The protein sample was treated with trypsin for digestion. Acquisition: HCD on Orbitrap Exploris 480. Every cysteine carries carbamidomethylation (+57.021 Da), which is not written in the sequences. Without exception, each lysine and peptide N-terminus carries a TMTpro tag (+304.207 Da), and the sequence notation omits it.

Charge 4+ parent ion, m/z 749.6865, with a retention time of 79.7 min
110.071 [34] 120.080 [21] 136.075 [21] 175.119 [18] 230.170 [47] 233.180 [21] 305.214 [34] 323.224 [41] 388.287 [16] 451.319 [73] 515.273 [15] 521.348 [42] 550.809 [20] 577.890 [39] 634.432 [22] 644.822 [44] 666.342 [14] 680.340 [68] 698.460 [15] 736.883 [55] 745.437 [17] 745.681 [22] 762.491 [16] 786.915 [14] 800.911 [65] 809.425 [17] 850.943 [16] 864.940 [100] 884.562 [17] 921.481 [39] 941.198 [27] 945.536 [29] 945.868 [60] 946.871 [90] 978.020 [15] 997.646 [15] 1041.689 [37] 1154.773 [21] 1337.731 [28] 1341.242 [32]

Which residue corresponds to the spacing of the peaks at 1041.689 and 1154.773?
Taking the difference yields 113.084, in agreement with leucine or isoleucine (L/I), residue mass 113.084.

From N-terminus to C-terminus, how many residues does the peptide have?
19 residues in total.

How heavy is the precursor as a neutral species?
2994.717 Da; that is (m/z − 1.00728) times 4.

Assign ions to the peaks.
y1 +K: 451.319
y4 +GTK: 1041.689
y4++: 521.348
y5 +L: 1154.773
y5++: 577.890
y6++ +I: 634.432
y7++ +Q: 698.460
y8++ +Q: 762.491
b7++: 515.273
b9++ +VC: 644.822
b10++ +A: 680.340
b11++ +L: 736.883
b12++ +Q: 800.911
b13++ +Q: 864.940
b14++ +I: 921.481
b15++ +L: 978.020
tag ion: 305.214

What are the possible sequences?
GRDQGPNVCALQQILGTKK - very high

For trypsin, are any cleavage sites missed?
2 missed: after R2 and K18.

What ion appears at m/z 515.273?
The peak at m/z 515.273 is b7++: the first 7 residues (GRDQGPN), charge 2+.